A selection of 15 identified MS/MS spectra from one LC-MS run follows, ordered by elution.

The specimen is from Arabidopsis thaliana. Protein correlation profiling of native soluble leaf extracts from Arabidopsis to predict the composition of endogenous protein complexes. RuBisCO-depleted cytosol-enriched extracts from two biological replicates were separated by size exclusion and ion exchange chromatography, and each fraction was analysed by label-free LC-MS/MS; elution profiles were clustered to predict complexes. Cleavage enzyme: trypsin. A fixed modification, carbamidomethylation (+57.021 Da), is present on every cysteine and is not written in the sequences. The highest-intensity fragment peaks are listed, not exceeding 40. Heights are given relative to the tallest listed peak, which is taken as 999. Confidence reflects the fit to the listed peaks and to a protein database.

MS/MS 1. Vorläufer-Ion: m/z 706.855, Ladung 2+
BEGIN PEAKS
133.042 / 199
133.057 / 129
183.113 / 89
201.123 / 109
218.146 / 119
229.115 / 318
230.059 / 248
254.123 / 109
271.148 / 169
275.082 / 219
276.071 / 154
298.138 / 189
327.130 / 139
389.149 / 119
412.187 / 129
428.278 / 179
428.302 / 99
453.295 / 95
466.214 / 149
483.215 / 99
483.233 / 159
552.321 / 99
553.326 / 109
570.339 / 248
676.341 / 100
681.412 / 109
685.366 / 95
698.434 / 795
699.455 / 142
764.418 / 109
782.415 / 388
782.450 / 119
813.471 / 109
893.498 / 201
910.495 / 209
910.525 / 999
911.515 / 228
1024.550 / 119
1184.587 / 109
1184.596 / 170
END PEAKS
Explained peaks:
218.15 → y2 +AK
428.28 → y4 +PL
698.43 → y6 +NR
813.47 → y7 +D
910.53 → y8 +P
1024.55 → y9 +N
1184.59 → y10 +C
229.12 → b2 +LD
389.15 → b3 +C
681.41 → y6-NH3
893.50 → y8-NH3
201.12 → a2
275.08 → internal-CN
327.13 → internal-NPD
483.23 → internal-PDNR
133.04 → C(cam) immonium
ID: LDCNPDNRPLAK
Probability: 99%
Calculated mass: 1411.6878 Da
Share of listed intensity explained: 52%
Measured neutral mass: 1411.695 Da

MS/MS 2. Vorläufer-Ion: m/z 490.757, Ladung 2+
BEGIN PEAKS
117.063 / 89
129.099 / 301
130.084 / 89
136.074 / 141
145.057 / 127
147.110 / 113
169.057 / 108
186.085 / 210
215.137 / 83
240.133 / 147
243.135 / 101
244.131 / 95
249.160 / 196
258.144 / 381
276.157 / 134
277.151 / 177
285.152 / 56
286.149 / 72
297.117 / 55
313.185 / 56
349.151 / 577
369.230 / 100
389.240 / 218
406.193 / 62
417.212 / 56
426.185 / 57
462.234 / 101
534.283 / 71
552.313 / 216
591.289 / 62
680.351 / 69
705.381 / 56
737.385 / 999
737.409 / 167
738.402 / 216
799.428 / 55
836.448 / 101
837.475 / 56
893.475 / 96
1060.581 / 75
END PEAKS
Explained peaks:
276.16 → y2 +EK
389.24 → y3 +L
552.31 → y4 +Y
680.35 → y5 +Q
737.39 → y6 +G
836.45 → y7 +V
893.48 → y8 +G
244.13 → b3 +SGV
130.08 → y1-NH3
258.14 → y2-H2O
534.28 → y4-H2O
243.14 → internal-LE
349.15 → internal-GQY
462.23 → internal-GQYL
136.07 → Y immonium
ID: SGVGQYLEK
Probability: 99%
Calculated mass: 979.4975 Da
Share of listed intensity explained: 55%
Measured neutral mass: 979.499 Da

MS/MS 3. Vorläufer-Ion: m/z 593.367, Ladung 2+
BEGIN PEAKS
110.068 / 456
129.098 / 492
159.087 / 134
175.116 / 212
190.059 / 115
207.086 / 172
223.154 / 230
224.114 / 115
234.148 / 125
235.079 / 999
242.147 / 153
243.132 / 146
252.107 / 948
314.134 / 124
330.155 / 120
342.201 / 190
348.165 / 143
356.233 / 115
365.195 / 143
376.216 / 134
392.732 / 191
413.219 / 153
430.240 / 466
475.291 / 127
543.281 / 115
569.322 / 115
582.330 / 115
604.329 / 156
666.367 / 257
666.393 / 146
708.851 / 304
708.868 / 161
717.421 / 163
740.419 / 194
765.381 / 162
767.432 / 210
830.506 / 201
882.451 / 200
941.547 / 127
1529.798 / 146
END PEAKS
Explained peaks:
234.15 → y2 +SK
475.29 → y5 +VAA
604.33 → y6 +E
717.42 → y7 +L
830.51 → y8 +L
356.23 → b3 +VKQ
941.55 → y9-NH3
ID: VKQLLEVAASK
Probability: 90%
Calculated mass: 1184.7129 Da
Share of listed intensity explained: 11%
Measured neutral mass: 1184.719 Da

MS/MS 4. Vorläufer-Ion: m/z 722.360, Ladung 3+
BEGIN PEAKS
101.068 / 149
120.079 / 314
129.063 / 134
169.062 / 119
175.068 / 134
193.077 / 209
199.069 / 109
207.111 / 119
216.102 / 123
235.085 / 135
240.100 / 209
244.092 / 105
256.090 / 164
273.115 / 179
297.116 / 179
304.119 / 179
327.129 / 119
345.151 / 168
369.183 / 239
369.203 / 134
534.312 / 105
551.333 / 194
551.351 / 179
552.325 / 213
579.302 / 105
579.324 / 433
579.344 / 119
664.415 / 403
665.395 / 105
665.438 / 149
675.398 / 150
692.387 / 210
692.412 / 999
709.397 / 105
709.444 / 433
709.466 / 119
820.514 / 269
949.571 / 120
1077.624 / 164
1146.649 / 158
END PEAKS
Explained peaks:
369.18 → b3 +[-17.0265]-QTR
579.32 → b5 +PI
692.41 → b6 +L
820.51 → b7 +K
1077.62 → b9 +EQ
175.07 → y2-H2O
304.12 → y3-NH3
675.40 → b6-NH3
1146.65 → b10-H2O
551.33 → a5
664.42 → a6
120.08 → F immonium
ID: [-17.0265]-QTRPILKEQSSSSFSQGQSS
Probability: 90%
Calculated mass: 2164.0396 Da
Share of listed intensity explained: 46%
Measured neutral mass: 2164.058 Da

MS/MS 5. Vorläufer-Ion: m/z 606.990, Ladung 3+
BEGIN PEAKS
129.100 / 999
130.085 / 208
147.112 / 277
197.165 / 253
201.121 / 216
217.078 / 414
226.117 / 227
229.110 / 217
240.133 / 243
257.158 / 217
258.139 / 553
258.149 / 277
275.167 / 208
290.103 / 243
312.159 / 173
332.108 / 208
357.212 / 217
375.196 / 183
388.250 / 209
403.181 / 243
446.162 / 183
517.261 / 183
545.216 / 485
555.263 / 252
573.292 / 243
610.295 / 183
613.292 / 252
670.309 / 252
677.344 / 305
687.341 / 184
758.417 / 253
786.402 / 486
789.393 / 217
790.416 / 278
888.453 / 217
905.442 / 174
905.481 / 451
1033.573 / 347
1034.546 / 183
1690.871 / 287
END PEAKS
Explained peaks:
147.11 → y1 +K
275.17 → y2 +Q
388.25 → y3 +L
677.34 → y6 +SSD
790.42 → y7 +L
905.44 → y8 +D
1033.57 → y9 +K
789.39 → y14 2+
1690.87 → y15 +L
573.29 → b5
687.34 → b6 +N
786.40 → b7 +V
130.09 → y1-NH3
258.15 → y2-NH3
670.31 → b6-NH3
332.11 → internal-SED
357.21 → internal-KDL
403.18 → internal-DLSS
ID: KLSEDNVKDLSSDLQK
Probability: 99%
Calculated mass: 1817.9371 Da
Share of listed intensity explained: 41%
Measured neutral mass: 1817.948 Da

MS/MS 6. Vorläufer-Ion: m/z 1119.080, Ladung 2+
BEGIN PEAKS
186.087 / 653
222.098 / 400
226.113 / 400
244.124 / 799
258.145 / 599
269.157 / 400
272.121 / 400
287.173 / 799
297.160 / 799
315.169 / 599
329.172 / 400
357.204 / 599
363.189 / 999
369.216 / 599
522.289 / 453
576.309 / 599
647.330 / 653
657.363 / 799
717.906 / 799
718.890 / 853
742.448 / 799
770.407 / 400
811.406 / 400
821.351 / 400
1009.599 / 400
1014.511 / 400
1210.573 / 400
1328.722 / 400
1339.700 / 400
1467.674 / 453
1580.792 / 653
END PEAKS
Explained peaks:
363.19 → y3 +SEK
576.31 → y5 +NV
647.33 → y6 +A
1210.57 → y11
1467.67 → y13 +KE
1580.79 → y14 +L
315.17 → b4
657.36 → b7 +VKD
258.15 → y2-H2O
297.16 → b4-H2O
287.17 → a4
ID: VGSAVKDLKEGDEVYANVSEK
Probability: 90%
Calculated mass: 2236.1223 Da
Share of listed intensity explained: 42%
Measured neutral mass: 2236.145 Da

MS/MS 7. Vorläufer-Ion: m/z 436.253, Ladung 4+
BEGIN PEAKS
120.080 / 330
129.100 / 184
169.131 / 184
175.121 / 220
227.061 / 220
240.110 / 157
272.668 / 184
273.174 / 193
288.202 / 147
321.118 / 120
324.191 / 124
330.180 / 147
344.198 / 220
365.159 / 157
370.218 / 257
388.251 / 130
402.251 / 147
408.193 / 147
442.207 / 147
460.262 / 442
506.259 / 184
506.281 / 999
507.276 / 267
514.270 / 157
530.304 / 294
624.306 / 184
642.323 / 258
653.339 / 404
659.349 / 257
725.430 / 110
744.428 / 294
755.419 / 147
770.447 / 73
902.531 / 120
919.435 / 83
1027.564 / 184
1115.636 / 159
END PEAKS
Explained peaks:
175.12 → y1 +R
272.67 → y5 2+
659.35 → y6 +D
330.18 → y6 2+
460.26 → y8 2+ +FL
1115.64 → y10 +PV
514.27 → b5
642.32 → y6-NH3
755.42 → y7-NH3
344.20 → internal-PVF
370.22 → internal-GGVR
120.08 → F immonium
ID: ATQGRIPVFLDGGVRR
Probability: 90%
Calculated mass: 1740.9747 Da
Share of listed intensity explained: 35%
Measured neutral mass: 1740.983 Da

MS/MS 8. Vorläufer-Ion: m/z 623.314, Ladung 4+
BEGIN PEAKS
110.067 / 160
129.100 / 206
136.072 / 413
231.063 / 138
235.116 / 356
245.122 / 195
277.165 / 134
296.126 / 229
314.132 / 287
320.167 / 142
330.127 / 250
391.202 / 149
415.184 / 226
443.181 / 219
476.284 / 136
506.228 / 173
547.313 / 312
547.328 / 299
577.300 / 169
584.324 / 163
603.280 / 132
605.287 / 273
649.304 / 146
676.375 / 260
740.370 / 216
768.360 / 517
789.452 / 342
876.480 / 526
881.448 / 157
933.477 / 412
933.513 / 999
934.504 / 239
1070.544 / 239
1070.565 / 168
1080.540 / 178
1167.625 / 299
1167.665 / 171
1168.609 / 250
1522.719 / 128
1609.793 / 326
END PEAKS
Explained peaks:
476.28 → y4
547.31 → y5 +A
676.38 → y6 +E
789.45 → y7 +I
876.48 → y8 +S
933.51 → y9 +G
1070.57 → y10 +H
1167.63 → y11 +P
584.32 → y11 2+
1609.79 → y15
391.20 → b3 +FKD
506.23 → b4 +D
605.29 → b5 +V
768.36 → b6 +Y
881.45 → b7 +L
245.12 → y2-NH3
577.30 → a5
740.37 → a6
231.06 → internal-DD
443.18 → internal-PTDE
ID: FKDDVYLPTDEPHGSIEATLSR
Probability: 99%
Calculated mass: 2489.2074 Da
Share of listed intensity explained: 56%
Measured neutral mass: 2489.227 Da

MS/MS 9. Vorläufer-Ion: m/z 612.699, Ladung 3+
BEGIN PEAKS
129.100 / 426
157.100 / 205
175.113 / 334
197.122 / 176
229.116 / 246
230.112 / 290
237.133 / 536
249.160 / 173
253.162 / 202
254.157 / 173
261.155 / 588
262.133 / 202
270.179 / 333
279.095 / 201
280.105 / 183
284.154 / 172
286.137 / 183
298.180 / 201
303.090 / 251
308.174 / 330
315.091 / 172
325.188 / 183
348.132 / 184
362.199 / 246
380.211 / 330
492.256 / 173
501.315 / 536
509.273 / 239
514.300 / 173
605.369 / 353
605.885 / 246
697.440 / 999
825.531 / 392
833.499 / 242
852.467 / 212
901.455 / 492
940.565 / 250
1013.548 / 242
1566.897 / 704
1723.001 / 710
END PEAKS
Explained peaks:
501.32 → y5
697.44 → y7 +PV
825.53 → y8 +K
940.57 → y9 +D
605.37 → y11 2+ +LR
1566.90 → y14 +ELD
833.50 → y15 2+ +V
1723.00 → y16 +G
270.18 → b3 +LGV
ID: LGVELDLRDKPVGLGVR
Probability: 99%
Calculated mass: 1835.0629 Da
Share of listed intensity explained: 36%
Measured neutral mass: 1835.075 Da

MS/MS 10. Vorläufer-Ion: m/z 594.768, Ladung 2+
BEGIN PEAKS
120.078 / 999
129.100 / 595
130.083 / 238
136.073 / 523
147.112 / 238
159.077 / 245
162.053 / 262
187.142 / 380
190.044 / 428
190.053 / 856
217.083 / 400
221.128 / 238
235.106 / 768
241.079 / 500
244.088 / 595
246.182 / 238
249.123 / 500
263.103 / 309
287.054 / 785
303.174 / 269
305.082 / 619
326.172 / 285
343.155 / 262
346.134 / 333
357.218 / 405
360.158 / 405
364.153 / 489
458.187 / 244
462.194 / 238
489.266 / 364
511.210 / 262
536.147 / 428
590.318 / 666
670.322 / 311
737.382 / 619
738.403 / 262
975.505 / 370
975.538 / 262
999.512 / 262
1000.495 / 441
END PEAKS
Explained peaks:
147.11 → y1 +K
246.18 → y2 +V
489.27 → y4 +DQ
590.32 → y5 +T
737.38 → y6 +F
190.05 → b1 +[+42.0106]-M[+15.9949]
305.08 → b2 +D
357.22 → y3-NH3
364.15 → internal-FTD
120.08 → F immonium
ID: [+42.0106]-M[+15.9949]DFFTDQVK
Probability: 99%
Calculated mass: 1187.5169 Da
Share of listed intensity explained: 33%
Measured neutral mass: 1187.521 Da

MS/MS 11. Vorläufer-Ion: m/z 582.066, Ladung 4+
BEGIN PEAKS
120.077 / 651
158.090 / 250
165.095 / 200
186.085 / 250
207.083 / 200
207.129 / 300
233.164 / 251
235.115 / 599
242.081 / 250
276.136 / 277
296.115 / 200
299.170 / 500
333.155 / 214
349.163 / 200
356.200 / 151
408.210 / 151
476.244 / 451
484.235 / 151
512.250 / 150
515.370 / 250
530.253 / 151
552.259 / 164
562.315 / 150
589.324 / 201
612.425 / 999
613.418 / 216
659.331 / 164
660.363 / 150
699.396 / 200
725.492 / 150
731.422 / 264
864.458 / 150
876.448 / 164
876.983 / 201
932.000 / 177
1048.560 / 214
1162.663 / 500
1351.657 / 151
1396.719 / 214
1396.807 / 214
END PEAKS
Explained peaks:
515.37 → y4
612.43 → y5 +P
725.49 → y6 +L
1162.66 → y9 +NYC
186.09 → b2 +NA
299.17 → b3 +L
932.00 → y16-NH3 2+
158.09 → a2
333.16 → internal-FQG
349.16 → internal-PHN
ID: NALFQGGLQPHNYCLPVLKR
Probability: 90%
Calculated mass: 2324.2212 Da
Share of listed intensity explained: 33%
Measured neutral mass: 2324.235 Da

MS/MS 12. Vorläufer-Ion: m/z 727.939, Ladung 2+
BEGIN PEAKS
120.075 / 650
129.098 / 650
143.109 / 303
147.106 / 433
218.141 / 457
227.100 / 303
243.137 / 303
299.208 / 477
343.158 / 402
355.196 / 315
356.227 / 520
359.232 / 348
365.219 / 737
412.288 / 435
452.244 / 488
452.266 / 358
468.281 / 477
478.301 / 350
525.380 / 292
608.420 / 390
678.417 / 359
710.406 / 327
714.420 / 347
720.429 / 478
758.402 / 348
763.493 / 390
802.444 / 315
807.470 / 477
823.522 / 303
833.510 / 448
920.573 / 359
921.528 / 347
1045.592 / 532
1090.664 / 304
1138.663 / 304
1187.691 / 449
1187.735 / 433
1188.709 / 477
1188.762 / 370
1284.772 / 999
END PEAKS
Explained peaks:
478.30 → y4
720.43 → y6 +LE
833.51 → y7 +L
1187.69 → y10 +PEK
1284.77 → y11 +P
365.22 → b4
1090.66 → b10
355.20 → internal-PEK
468.28 → internal-PEKL
678.42 → internal-PPEKLL
710.41 → internal-PEKLLE
ID: VAPPEKLLELFAK
Probability: 99%
Calculated mass: 1453.8545 Da
Share of listed intensity explained: 31%
Measured neutral mass: 1453.863 Da

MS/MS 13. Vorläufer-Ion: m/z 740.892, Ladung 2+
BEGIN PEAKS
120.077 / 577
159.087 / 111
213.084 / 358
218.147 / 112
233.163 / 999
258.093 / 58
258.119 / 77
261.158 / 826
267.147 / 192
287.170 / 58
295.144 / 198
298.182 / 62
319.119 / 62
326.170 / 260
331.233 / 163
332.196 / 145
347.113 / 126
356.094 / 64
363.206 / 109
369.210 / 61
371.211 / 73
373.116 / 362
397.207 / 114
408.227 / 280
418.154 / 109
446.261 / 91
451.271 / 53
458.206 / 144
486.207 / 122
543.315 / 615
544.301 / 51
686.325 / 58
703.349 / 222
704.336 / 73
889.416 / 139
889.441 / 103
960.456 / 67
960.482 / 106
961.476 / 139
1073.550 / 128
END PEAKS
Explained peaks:
218.15 → y2 +AK
331.23 → y3 +I
446.26 → y4 +D
543.32 → y5 +P
703.35 → y6 +C
889.42 → y7 +W
960.46 → y8 +A
1073.55 → y9 +I
261.16 → b2 +IF
408.23 → b3 +F
686.33 → y6-NH3
233.16 → a2
267.15 → internal-FF-CO
295.14 → internal-FF
326.17 → internal-PDI
332.20 → internal-FIA
373.12 → internal-CPD
397.21 → internal-PDIA
418.15 → internal-AWC
ID: IFFIAWCPDIAK
Probability: 99%
Calculated mass: 1479.7584 Da
Share of listed intensity explained: 66%
Measured neutral mass: 1479.769 Da

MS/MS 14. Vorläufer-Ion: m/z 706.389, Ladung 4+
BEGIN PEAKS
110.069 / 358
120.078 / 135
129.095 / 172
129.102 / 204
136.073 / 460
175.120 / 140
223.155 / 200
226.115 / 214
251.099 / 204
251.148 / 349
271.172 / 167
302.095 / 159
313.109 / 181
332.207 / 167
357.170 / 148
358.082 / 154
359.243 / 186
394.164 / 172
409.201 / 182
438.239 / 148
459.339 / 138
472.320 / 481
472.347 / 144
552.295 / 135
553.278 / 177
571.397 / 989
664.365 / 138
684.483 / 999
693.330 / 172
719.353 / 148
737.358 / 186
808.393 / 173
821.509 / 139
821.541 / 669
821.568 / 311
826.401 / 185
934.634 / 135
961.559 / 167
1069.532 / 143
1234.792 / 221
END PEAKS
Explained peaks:
175.12 → y1 +R
359.24 → y3 +AL
472.32 → y4 +L
571.40 → y5 +V
684.48 → y6 +L
821.54 → y7 +H
934.63 → y8 +L
1234.79 → y12
826.40 → b8
1069.53 → b10 +KD
271.17 → y2-NH3
394.16 → b4-NH3
737.36 → b7-H2O
808.39 → b8-H2O
110.07 → H immonium
136.07 → Y immonium
ID: [-17.0265]-QLADDKTAKDYNIEGGSVLHLVLALR
Probability: 90%
Calculated mass: 2821.4974 Da
Share of listed intensity explained: 57%
Measured neutral mass: 2821.527 Da

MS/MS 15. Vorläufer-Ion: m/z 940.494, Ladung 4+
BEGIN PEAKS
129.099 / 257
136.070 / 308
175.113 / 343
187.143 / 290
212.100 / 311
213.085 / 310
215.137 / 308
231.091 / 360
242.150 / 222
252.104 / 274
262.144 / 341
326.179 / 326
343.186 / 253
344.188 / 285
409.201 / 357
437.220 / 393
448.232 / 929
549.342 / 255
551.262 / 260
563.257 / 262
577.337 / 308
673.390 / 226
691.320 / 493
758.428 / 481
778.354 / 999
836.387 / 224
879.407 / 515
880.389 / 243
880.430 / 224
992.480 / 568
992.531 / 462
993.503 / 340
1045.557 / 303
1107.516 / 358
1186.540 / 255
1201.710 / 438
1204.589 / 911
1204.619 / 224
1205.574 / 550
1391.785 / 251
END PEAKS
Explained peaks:
448.23 → y3 +CLR
563.26 → y4 +D
691.32 → y5 +Q
778.35 → y6 +S
879.41 → y7 +T
992.48 → y8 +L
1107.52 → y9 +D
577.34 → b5
1391.79 → b12
549.34 → a5
ID: KFSTIKTELTELQTLYGLVQCTPDLTSQDCLR
Probability: 90%
Calculated mass: 3757.8907 Da
Share of listed intensity explained: 33%
Measured neutral mass: 3757.947 Da